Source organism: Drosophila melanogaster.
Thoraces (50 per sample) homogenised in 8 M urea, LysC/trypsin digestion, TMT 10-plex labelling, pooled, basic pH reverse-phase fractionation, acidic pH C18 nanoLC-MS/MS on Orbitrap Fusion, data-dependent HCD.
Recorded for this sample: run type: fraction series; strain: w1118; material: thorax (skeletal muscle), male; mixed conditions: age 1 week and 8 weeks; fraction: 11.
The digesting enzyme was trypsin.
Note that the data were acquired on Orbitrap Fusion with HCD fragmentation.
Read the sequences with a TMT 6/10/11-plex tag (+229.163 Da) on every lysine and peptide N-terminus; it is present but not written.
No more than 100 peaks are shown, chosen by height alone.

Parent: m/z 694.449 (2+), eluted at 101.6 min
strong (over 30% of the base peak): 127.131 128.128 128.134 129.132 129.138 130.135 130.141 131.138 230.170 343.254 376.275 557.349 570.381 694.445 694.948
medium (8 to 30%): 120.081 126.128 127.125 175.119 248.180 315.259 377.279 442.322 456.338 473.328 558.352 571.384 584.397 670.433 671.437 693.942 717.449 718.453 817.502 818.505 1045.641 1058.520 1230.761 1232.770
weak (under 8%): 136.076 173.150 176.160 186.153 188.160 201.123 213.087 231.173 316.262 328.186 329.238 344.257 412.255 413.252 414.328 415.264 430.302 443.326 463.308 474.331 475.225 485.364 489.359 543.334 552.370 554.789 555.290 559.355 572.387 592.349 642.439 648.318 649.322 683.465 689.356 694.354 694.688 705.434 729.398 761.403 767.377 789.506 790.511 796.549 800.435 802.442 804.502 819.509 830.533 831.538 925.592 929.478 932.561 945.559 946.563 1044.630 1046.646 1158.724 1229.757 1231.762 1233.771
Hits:
- ILQVLESK	almost certain, 99%
Elemental formula: C58[13C]8H116N12[15N]2O17
Intensity explained: 57%
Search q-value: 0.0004
Protein match: GH25853p (Dmel\CG10132, Q9VIU8)
Peak labels:
- prec++, 694.445
- intact tag, 230.170
- y1, 376.275
- prec++ isotope, 694.948
- b1, 343.254
- tag reporter, 130.141
- tag reporter, 129.138
- tag reporter, 129.132
- tag reporter, 127.131
- tag reporter, 130.135
- tag reporter, 131.138
- tag reporter, 128.134
- tag reporter, 128.128
- tag reporter, 127.125
- a1, 315.259
- tag reporter, 126.128
- y7, 1045.641
- b3, 584.397
- y1 isotope, 377.279
- b2, 456.338
- y2, 463.308
- intact tag isotope, 231.173
- y4, 705.434
- b1 isotope, 344.257
- b4, 683.465
- y5, 804.502
- y6, 932.561
- y3, 592.349
- a1 isotope, 316.262
- b5, 796.549
- b6, 925.592
- y7 isotope, 1046.646